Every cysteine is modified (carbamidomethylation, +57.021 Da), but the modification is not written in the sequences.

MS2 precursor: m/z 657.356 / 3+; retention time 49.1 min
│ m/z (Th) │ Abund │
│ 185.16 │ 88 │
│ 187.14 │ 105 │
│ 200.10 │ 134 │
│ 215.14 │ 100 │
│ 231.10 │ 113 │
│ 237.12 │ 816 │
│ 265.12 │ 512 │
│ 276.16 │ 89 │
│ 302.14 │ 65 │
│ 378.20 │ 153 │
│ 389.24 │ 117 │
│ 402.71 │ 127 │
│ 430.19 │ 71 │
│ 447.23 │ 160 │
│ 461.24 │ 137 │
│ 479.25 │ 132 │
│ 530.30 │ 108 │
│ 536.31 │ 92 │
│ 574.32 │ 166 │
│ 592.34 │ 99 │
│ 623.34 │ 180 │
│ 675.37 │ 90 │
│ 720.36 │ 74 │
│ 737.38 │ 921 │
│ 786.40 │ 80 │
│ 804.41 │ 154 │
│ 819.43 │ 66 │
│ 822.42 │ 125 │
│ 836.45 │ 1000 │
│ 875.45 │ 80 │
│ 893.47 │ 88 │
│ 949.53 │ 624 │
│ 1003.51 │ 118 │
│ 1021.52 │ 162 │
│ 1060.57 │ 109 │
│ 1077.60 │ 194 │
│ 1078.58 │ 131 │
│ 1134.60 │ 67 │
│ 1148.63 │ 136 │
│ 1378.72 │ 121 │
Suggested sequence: TYLTITEAQLVNSFLEK
Probability: 0.99
Modified residues: none; Chemical formula: C90H144N20O29; Matched intensity: 93%; Protein match: RRP12-like protein (Rrp12, Q6P5B0); Protein positions: 720-736; Observed mass: 1969.046 Da; Order not fixed by the main ion series: T1-Y2, T6-E7, E16-K17
Peak identities: 187.14 int. LT-CO; 200.10 int. AQ; 215.14 int. LT; 231.10 int. TE; 237.12 a2; 265.12 b2; 276.16 y2; 302.14 int. TEA; 378.20 b3; 389.24 y3; 430.19 int. TEAQ; 461.24 b4-H2O; 479.25 b4; 530.30 y9-H2O++; 536.31 y4; 574.32 b5-H2O; 592.34 b5; 623.34 y5; 675.37 b6-H2O; 720.36 y6-NH3; 737.38 y6; 804.41 b7-H2O; 819.43 y7-NH3; 822.42 b7; 836.45 y7; 875.45 b8-H2O; 893.47 b8; 949.53 y8; 1003.51 b9-H2O; 1021.52 b9; 1060.57 y9-NH3; 1077.60 y9; 1134.60 b10; 1148.63 y10; 1378.72 y12

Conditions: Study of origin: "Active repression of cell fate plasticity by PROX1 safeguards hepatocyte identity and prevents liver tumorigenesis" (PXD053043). Sampled organism(s): Mus musculus. The study asks whether lineage-specific repressors such as PROX1 actively suppress alternative cell fates to safeguard hepatocyte identity and prevent liver cancer. For the proteomics part, PROX1 was immunoprecipitated from nuclear lysates of mouse liver and hippocampus, with control IgG pull-downs, to identify PROX1 interaction partners. Proteins were proteolysed with trypsin. MS2 spectra: HCD, acquired on Orbitrap Exploris 480.